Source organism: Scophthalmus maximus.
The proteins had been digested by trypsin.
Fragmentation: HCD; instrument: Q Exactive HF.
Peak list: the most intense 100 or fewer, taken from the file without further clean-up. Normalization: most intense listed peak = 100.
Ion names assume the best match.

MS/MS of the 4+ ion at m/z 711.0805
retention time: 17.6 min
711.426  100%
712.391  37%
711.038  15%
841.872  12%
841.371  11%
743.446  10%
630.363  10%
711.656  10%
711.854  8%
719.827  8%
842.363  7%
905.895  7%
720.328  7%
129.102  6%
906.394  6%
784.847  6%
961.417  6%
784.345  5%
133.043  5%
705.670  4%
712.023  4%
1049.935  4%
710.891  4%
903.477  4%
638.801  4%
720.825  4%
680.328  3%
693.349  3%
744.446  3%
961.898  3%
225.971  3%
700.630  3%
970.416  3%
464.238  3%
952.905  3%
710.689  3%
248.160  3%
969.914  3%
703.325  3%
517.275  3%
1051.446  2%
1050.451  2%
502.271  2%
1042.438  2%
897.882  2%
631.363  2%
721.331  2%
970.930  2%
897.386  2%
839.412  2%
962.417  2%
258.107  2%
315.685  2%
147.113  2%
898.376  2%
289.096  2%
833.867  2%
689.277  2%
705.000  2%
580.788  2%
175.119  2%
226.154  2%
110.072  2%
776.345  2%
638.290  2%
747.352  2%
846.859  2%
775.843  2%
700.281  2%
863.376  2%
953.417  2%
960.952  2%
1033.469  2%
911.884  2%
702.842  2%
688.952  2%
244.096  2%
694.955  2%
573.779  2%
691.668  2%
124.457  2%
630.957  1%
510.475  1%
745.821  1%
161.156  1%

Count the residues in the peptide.
Its length is 23 residues.

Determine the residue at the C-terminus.
K, lysine.

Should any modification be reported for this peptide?
Yes, it carries carbamidomethylation on C7.

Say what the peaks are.
129.10,y1-H2O
133.04,imm C(cam)
147.11,y1
226.15,b2
248.16,y2
258.11,internal-QE
289.10,internal-C[Carbamidomethyl]Q
315.69,b5^2
464.24,y4
517.28,b4
573.78,y10^2
580.79,b9^2
630.36,b5
631.36,b5 isotope
638.29,y11^2
700.28,y17^3
719.83,y12^2
720.33,y12^2 isotope
720.83,y12^2 2nd isotope
721.33,y12^2 3rd isotope
743.45,b6
744.45,b6 isotope
747.35,y7
775.84,y13-NH3^2
776.35,y13-NH3^2 isotope
784.35,y13^2
784.85,y13^2 isotope
841.37,y14^2
841.87,y14^2 isotope
897.39,y15-NH3^2
897.88,y15-NH3^2 isotope
898.38,y15-NH3^2 2nd isotope
903.48,b7
905.90,y15^2
906.39,y15^2 isotope
961.42,b15-NH3^2
969.91,b15^2
970.42,b15^2 isotope
1049.94,y17^2

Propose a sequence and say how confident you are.
KPYQLIC[Carbamidomethyl]QENEYENERPADSETK (confidence 0.99)

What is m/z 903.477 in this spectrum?
It is b7 at m/z 903.477: the first 7 residues (KPYQLIC), charge 1+.